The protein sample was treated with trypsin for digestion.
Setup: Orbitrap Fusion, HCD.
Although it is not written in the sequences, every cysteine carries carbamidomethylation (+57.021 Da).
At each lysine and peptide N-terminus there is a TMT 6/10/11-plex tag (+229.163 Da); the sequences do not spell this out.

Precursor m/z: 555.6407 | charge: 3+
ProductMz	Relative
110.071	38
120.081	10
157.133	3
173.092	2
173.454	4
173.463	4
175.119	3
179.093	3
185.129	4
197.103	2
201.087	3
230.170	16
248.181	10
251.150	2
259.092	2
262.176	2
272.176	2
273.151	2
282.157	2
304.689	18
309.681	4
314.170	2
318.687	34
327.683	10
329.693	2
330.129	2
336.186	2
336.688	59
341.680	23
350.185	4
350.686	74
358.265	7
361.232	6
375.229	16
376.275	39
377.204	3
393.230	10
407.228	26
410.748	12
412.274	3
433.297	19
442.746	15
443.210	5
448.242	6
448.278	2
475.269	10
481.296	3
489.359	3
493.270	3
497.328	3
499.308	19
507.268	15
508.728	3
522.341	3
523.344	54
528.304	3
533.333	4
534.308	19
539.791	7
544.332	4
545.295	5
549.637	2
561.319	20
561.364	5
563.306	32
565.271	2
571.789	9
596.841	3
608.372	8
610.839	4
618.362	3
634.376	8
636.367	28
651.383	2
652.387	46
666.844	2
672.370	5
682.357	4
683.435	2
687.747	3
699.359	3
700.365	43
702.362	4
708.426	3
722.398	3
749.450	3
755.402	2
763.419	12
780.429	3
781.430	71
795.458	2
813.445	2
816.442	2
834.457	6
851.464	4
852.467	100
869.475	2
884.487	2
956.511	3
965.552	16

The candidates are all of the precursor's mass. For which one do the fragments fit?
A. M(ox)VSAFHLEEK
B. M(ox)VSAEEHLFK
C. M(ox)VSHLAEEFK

Final answer: C, M(ox)VSHLAEEFK. The counts of b and y ions that match are 4 for A, 6 for B and 17 for C.

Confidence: almost certain, 99%
Fragment assignments: 376.275 -> y1, 523.344 -> y2, 262.176 -> y2^2, 652.387 -> y3, 781.430 -> y4, 852.467 -> y5, 965.552 -> y6, 377.204 -> b1, 563.306 -> b3, 700.365 -> b4, 350.686 -> b4^2, 813.445 -> b5, 407.228 -> b5^2, 884.487 -> b6, 442.746 -> b6^2, 507.268 -> b7^2, 571.789 -> b8^2, 358.265 -> y1-H2O, 634.376 -> y3-H2O, 763.419 -> y4-H2O, 834.457 -> y5-H2O, 412.274 -> b2-CH4SO, 499.308 -> b3-CH4SO, 545.295 -> b3-H2O, 636.367 -> b4-CH4SO, 682.357 -> b4-H2O, 341.680 -> b4-H2O^2, 749.450 -> b5-CH4SO, 448.278 -> a2, 672.370 -> a4, 534.308 -> parent-CH4SO^3, 549.637 -> parent-H2O^3, 157.133 -> internal-LA-CO, 173.092 -> internal-AE-CO, 185.129 -> internal-LA, 201.087 -> internal-AE, 251.150 -> internal-HL, 259.092 -> internal-EE, 314.170 -> internal-LAE, 330.129 -> internal-AEE, 110.071 -> imm. H, 120.081 -> imm. F, 230.170 -> tag ion
Likely interfering peptide: AM(ox)LPPNSFQGK [z=3] - 433.297 -> y2, 448.242 -> b2, 708.426 -> y4, 795.458 -> y5, 869.475 -> b6, 956.511 -> b7